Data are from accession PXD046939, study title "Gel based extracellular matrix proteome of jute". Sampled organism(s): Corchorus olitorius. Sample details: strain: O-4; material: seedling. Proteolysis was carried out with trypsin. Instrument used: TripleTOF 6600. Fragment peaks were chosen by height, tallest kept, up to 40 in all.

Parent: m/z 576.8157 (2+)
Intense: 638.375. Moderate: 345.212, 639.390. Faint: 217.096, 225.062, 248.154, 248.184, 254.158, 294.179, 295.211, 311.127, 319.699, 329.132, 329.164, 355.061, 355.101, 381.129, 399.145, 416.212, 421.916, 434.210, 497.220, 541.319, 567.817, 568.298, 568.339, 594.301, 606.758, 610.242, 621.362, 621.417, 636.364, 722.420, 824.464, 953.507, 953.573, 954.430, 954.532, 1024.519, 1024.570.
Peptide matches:
- QAESVPPVPTK	0.99
Theoretical neutral mass: 1151.6186 Da
Precursor error: -1.6 ppm
Protein match: Translation elongation factor EF1B, gamma chain, conserved (COLO4_17703, A0A1R3JBT3)
Protein's organism: Corchorus olitorius
Observed mass: 1151.617 Da
Ion assignments: 248.15 = y2+, 294.18 = internal-VPP, 311.13 = b3-H2O+, 319.70 = y6++, 329.13 = b3+, 345.21 = y3+, 399.15 = b4-NH3+, 497.22 = b5-H2O+, 541.32 = y5+, 567.82 = p-H2O++, 568.30 = p-NH3++, 621.36 = y6-NH3+, 638.38 = y6+, 824.46 = y8+, 953.51 = y9+, 1024.57 = y10+